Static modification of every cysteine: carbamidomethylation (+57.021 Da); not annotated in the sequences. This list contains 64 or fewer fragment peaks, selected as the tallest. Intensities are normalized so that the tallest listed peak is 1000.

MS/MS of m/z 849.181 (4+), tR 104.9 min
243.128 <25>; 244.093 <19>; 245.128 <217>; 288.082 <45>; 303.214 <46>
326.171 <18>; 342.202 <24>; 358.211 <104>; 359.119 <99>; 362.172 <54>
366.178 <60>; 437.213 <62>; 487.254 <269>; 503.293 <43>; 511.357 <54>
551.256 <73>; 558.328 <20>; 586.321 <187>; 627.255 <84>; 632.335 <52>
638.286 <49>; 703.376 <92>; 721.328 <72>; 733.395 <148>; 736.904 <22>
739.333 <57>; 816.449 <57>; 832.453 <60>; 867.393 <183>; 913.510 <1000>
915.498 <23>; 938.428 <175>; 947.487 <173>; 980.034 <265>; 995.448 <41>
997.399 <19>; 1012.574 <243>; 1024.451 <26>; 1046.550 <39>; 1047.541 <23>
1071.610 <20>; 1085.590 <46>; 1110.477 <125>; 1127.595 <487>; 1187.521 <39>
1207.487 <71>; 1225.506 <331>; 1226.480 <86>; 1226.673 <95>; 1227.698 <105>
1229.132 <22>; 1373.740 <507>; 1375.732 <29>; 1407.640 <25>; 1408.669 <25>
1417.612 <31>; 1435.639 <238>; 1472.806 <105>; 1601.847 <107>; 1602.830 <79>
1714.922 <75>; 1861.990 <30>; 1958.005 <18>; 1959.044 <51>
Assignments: 303.214 [y2] | 503.293 [y4] | 632.335 [y5] | 703.376 [y6] | 816.449 [y7] | 913.510 [y8] | 1012.574 [y9] | 1127.595 [y10] | 1226.673 [y11] | 1373.740 [y12] | 1472.806 [y13] | 736.904 [y13^2] | 1601.847 [y14] | 1714.922 [y15] | 1861.990 [y16] | 1959.044 [y17] | 980.034 [y17^2] | 366.178 [b3] | 437.213 [b4] | 551.256 [b5] | 638.286 [b6] | 739.333 [b7] | 867.393 [b8] | 938.428 [b9] | 995.448 [b10] | 1110.477 [b11] | 1225.506 [b12] | 1435.639 [b14] | 721.328 [b7-H2O] | 1207.487 [b12-H2O] | 1417.612 [b14-H2O] | 1407.640 [a14] | 244.093 [internal-AGD] | 245.128 [internal-PF] | 288.082 [internal-GDD] | 326.171 [internal-DPL] | 342.202 [internal-IEV] | 358.211 [internal-LPF] | 359.119 [internal-AGDD] | 362.172 [internal-FVD] | 487.254 [internal-PFIE] | 586.321 [internal-PFIEV]
Rank 1: DLHANSTQAGDDPLPFIEVFVDVPLAEAEKR - 0.99
Intensity explained: 84% | Backbone bonds with an ion: 25 of 30 | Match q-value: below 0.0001 | Source protein: Adenylyl-sulfate kinase (SMACR_08456, A0A8S8ZC33) | Neutral mass: 3392.695 Da

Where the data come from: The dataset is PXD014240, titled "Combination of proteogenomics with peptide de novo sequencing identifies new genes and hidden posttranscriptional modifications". Sample organism: Sordaria macrospora. Conditions of this sample: strain: R19027 (wild type); genotype: wild type; genome: PRJNA391581; material: mycelium; time: 7 days; medium: BMM liquid medium; method: trypsin digestion, pH 8. The protein sample was treated with trypsin for digestion.